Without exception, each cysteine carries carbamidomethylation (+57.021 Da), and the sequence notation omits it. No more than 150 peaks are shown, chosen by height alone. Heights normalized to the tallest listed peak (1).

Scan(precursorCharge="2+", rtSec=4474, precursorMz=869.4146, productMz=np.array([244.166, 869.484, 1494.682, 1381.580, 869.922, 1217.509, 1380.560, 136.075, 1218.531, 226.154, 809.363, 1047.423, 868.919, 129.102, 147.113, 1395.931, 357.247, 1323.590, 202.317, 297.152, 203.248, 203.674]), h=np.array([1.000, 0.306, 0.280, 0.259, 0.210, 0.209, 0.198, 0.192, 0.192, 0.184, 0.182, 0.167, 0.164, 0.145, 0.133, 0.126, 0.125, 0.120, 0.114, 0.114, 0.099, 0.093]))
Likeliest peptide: KDAEEEESELGYIPK at M+1
Probability: 0.90
Mods: none; Intensity explained: 53%; Backbone bonds with an ion: 5 of 14
Annotated peaks:
| m/z | ion |
|---|---|
| 244.17 | y2 |
| 1217.51 | b11 |
| 1380.56 | b12 |
| 136.08 | immonium Y |
| 226.15 | y2-H2O |
| 1047.42 | b9 |
| 129.10 | y1-H2O |
| 147.11 | y1 |
| 357.25 | y3 |
| 297.15 | b3-H2O |

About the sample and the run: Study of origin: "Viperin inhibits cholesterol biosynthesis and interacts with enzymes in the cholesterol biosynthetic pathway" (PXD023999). The biological source of the sample is Homo sapiens. Recorded for this sample: strain: HEK293T; material: cells; genotype: 3x-FLAG-viperin overexpression; treatment: anti-FLAG pull-down; extract: anti-FLAG immunoprecipitation. Enzyme: trypsin. MS/MS on Orbitrap Fusion, fragmentation by HCD.